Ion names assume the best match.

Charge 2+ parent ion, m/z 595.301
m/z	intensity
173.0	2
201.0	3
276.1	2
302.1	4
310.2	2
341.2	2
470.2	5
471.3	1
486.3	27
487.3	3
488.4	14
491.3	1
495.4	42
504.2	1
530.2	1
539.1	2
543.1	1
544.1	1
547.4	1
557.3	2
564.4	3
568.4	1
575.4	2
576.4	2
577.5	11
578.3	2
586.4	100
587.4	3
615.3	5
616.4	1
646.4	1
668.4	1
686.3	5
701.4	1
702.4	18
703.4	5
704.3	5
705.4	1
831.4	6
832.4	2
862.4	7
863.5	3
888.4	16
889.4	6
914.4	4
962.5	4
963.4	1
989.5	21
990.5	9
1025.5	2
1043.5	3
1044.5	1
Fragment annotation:
m/z 276.1: y2
m/z 486.3: y4
m/z 615.3: y5
m/z 702.4: y6
m/z 831.4: y7
m/z 888.4: y8
m/z 989.5: y9
m/z 495.4: y9^2
m/z 201.0: b2
m/z 302.1: b3
m/z 488.4: b5
m/z 575.4: b6
m/z 704.3: b7
m/z 914.4: b9
m/z 1043.5: b10
m/z 470.2: b5-H2O
m/z 686.3: b7-H2O
m/z 173.0: a2
m/z 586.4: parent-H2O^2
m/z 471.3: b5-H2O iso1
m/z 487.3: y4 iso1
m/z 616.4: y5 iso1
m/z 703.4: y6 iso1
m/z 705.4: b7 iso1
m/z 832.4: y7 iso1
m/z 889.4: y8 iso1
m/z 990.5: y9 iso1
m/z 1044.5: b10 iso1
Interpretation: SLTGESEPIEK [99%]
Bonds covered: 8 of 10
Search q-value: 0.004
Precursor neutral mass: 1188.587 Da
Cleavage: one end was not made by the enzyme

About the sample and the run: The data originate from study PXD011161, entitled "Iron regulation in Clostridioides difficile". The analysed material came from Clostridioides difficile 050-P50-2011. The study examines how Clostridioides difficile adapts to iron limitation and what role the ferric uptake regulator Fur plays, using transcriptomics, proteomics and metabolomics. Wild type and a fur mutant were grown in minimal medium with low (0.2 µM) or high (15 µM) iron and harvested in exponential phase. Conditions of this sample: material: cells (cytoplasmic proteome); genotype: wild type; treatment: high iron; dose: 15 µM iron; time: exponential growth phase; medium: Clostridium difficile minimal medium (CDMM). The digestion used trypsin. These are CID spectra acquired on LTQ Orbitrap Elite. Low-resolution MS/MS; allow 0.5 m/z on fragment masses.